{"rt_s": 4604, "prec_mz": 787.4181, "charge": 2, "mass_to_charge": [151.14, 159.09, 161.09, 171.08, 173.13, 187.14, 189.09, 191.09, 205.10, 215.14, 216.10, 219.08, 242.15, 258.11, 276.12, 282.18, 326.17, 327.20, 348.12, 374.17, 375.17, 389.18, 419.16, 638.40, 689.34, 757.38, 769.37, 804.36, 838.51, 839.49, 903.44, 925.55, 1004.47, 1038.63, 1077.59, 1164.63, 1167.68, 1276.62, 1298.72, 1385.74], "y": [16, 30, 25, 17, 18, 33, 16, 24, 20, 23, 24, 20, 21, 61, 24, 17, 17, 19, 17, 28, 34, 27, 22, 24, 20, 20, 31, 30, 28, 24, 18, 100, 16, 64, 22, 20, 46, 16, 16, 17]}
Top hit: TSSMEISSILQELK[Label:13C(6)15N(2)]
Assignment confidence: 0.99
Could also be: none found
Share of listed intensity explained: 49%
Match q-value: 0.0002
Neutral mass: 1572.822 Da
Residues whose order the peaks leave open: T1-S2, S8-I9, L10-K14
Fragment ions: 161.09 [a2], 171.08 [b2-H2O], 189.09 [b2], 191.09 [internal SM-CO], 219.08 [internal SM], 242.15 [internal LQ], 258.11 [b3-H2O], 276.12 [b3], 348.12 [internal SME], 638.40 [y5], 838.51 [y7], 925.55 [y8], 1038.63 [y9], 1167.68 [y10], 1298.72 [y11], 1385.74 [y12]

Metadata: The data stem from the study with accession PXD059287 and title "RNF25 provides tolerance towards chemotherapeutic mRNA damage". This sample is of Homo sapiens origin. The study asks how cells tolerate RNA damage caused by the chemotherapeutic nucleoside analogue azacytidine, and identifies RNF25 as a resistance factor and GCN1/GCN2 as mediators of the integrated stress response. Triple-SILAC-labelled HAP1 cells of different genotypes (control AAVS, RNF25, GCN1 or GCN2 knockout) were treated with cytidine or azacytidine for 4 hours. Labels were pooled, and ubiquitylome (diGly) and phosphoproteome enrichments were analysed. Conditions of this sample: strain: HAP1; material: cells; dose: 5 µM; time: 4 hours; extract: diGly (ubiquitin remnant) peptide enrichment. The digestion used trypsin. Instrument and fragmentation method: Q Exactive Plus, HCD.